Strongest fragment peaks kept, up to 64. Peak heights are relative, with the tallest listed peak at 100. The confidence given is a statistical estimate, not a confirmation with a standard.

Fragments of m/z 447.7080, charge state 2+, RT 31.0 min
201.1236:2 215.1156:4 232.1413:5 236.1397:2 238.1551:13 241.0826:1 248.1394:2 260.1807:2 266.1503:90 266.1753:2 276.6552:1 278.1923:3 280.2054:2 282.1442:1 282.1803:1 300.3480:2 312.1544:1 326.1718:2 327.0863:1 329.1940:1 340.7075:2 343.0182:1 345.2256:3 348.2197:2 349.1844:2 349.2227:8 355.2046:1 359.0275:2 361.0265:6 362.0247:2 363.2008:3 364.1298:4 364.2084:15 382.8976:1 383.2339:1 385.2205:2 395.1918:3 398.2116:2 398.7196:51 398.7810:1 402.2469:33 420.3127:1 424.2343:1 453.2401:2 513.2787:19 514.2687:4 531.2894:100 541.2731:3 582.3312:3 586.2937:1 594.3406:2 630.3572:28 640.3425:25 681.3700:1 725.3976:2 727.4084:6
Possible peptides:
1) S(ph)PVEGLGR (99%)
Calculated mass: 893.4008 Da
Precursor error: +0.7 ppm
Explained intensity: 77%
Backbone bonds with an ion: 6 of 7
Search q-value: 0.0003
From protein: U5 small nuclear ribonucleoprotein TSSC4 (TSSC4, Q9Y5U2)
Protein positions: 132-139
Annotated peaks: y5 531.29, y5++ 266.15, prec-H3PO4++ 398.72, y4 402.25, y6 630.36, y5-H2O 513.28, y7++ 364.21, y7 727.41, y2 232.14, b3 364.13, y5-NH3 514.27, y2-NH3 215.12, b4-H3PO4 395.19, y3 345.23, y4-NH3 385.22, internal-PVE 326.17, y7-H2O++ 355.20

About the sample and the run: Sample organism: Homo sapiens. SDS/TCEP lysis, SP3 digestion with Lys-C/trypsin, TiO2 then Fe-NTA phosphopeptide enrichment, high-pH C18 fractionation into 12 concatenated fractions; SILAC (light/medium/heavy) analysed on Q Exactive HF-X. The proteins were cleaved with trypsin. The fragmentation method was HCD, and the measurements were made on Q Exactive HF-X.